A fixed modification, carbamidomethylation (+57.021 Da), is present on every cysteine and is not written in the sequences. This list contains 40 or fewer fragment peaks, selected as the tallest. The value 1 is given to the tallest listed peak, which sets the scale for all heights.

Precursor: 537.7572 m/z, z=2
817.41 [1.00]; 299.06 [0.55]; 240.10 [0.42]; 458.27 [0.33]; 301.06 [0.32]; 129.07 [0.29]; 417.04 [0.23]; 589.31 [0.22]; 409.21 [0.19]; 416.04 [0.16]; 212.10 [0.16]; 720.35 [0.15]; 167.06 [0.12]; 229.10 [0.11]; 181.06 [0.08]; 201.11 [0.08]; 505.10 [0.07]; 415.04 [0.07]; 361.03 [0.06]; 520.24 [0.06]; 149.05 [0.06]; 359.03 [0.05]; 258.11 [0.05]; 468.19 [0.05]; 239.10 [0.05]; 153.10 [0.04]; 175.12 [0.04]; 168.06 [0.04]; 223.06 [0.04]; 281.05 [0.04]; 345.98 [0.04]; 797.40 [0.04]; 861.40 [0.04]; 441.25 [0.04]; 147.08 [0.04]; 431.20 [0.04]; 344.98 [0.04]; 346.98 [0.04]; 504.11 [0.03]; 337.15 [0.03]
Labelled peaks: 175.12: y1 | 458.27: y4 | 589.31: y5 | 720.35: y6 | 817.41: y7 | 409.21: y7++ | 258.11: b2 | 441.25: y4-NH3 | 240.10: b2-H2O | 337.15: b3-H2O | 468.19: b4-H2O | 201.11: int(PM-CO) | 229.10: int(PM)
Rank 1: (ac)-SQPMMPVSR - firm
Theoretical neutral mass: 1073.4998 Da
Error: +0.1 ppm
Explained intensity: 49%
Bond coverage: 5 of 8
Protein: Plasmalemma vesicle-associated protein (PLVAP, Q9BX97)
Protein positions: 394-402
Observed mass: 1073.500 Da
Order not shown by the fragments: S1-Q2, P6-S8

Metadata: The sample under study is from Homo sapiens. Enzyme used for proteolysis: trypsin. The technique used to fragment the peptides was HCD.